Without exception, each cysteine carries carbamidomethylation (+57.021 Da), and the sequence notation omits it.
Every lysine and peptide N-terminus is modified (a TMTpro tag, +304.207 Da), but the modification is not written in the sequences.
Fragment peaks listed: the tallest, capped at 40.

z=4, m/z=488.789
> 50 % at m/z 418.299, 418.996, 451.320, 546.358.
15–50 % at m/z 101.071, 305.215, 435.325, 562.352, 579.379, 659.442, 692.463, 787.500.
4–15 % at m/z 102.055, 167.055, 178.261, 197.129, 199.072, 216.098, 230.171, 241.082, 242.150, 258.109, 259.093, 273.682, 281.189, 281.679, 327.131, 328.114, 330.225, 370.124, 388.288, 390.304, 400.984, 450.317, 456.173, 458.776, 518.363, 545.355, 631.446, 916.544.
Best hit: LQLQEESQLQK
P(correct): 99%
Modifications: only the fixed ones; Chemical formula: C73[13C]14H148N18[15N]4O27; Theoretical neutral mass: 1951.1235 Da; Explained intensity: 70%; Residues the ladder does not order: E6-Q8
Peaks accounted for: 101.071 = imm. Q, 102.055 = imm. E, 216.098 = int SQ, 241.082 = int EE-H2O, 242.150 = int QL, 258.109 = int QE, 259.093 = int EE, 281.679 = y2-NH3 2+, 305.215 = whole tag, 390.304 = a1, 418.299 = b1, 451.320 = y1, 518.363 = a2, 546.358 = b2, 562.352 = y2-NH3, 579.379 = y2, 631.446 = a3, 659.442 = b3, 692.463 = y3, 787.500 = b4, 916.544 = b5

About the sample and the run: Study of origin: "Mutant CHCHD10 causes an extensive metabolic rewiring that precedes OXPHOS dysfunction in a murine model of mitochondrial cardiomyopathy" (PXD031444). Source species: Mus musculus. The sample: material: heart. Enzymatic digestion was performed using trypsin. Instrument used: Orbitrap Fusion Lumos. Fragmentation used: HCD.